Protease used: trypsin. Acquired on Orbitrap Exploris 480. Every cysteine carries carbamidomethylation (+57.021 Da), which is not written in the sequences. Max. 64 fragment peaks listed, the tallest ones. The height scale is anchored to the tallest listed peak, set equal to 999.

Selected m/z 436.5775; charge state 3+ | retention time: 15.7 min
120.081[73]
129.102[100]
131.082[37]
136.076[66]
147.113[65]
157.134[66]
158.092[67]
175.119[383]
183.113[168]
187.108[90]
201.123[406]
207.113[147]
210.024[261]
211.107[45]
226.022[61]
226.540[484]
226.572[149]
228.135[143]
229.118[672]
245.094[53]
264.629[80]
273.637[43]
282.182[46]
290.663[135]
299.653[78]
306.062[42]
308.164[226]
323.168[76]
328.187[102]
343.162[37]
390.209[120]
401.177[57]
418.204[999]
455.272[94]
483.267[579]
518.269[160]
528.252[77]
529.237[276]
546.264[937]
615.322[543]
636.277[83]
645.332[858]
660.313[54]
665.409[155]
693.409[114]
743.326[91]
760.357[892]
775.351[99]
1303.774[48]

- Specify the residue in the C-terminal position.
  The residue is arginine (R).

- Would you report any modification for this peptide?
  The answer is no.

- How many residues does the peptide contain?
  Length: 12 residues.

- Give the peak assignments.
  y1 +R: 175.12
y3 +SQ: 390.21
y4 +Q: 518.27
y5 +P: 615.32
y5++: 308.16
b5: 483.27
b6++ +P: 290.66
b7 +L: 693.41
y1-NH3: 158.09
y5-NH3++: 299.65
a5: 455.27
a7: 665.41
int APL: 282.18

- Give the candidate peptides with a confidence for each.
  ARPSAPLPQSQR
Confidence: near certain, 99%
Competing matches: nothing close

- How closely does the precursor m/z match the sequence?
  Against the calculated m/z of 436.5775, the error is +0.1 ppm.

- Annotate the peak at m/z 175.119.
  The identity of the m/z 175.119 peak is y1: the last residue (R), charge 1+.

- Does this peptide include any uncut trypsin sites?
  Zero missed sites.

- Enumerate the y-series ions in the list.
  y1, y3, y4 and y5.